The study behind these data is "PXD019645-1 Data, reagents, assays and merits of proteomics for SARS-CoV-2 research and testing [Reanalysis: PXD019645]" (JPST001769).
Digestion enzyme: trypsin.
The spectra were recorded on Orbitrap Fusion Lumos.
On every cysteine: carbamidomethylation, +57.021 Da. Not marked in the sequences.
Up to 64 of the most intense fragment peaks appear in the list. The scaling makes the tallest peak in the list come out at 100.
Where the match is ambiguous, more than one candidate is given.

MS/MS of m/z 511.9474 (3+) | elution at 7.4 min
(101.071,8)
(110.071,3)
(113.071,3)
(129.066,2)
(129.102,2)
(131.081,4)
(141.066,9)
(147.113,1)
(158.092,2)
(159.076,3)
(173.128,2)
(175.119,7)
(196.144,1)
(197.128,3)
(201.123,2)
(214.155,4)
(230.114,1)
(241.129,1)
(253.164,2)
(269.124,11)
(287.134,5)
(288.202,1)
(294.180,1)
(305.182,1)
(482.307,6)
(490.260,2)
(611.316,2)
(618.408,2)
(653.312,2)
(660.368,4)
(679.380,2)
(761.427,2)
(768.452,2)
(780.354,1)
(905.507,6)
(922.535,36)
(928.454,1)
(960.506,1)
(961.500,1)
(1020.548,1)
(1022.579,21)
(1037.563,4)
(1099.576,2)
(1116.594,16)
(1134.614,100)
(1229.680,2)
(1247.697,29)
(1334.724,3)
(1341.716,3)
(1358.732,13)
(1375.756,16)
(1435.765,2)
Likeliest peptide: GTQIPDHFRPPLR - secure
Elemental formula: C69H108N22O18 | Share of listed intensity explained: 80% | Precursor neutral mass: 1532.820 Da | Stretches of unproven order: G1-T2, H7-R9
Fragment annotation: 101.071 [immonium Q], 110.071 [immonium H], 131.081 [a2], 141.066 [b2-H2O], 158.092 [y1-NH3], 159.076 [b2], 175.119 [y1], 230.114 [TQ internal], 269.124 [b3-H2O], 287.134 [b3], 288.202 [y2], 482.307 [y4], 653.312 [PDHFR internal], 679.380 [y11-H2O++], 768.452 [y6-NH3], 905.507 [y7-NH3], 922.535 [y7], 1037.563 [y8], 1116.594 [y9-H2O], 1134.614 [y9], 1229.680 [y10-H2O], 1247.697 [y10], 1358.732 [y11-NH3], 1375.756 [y11]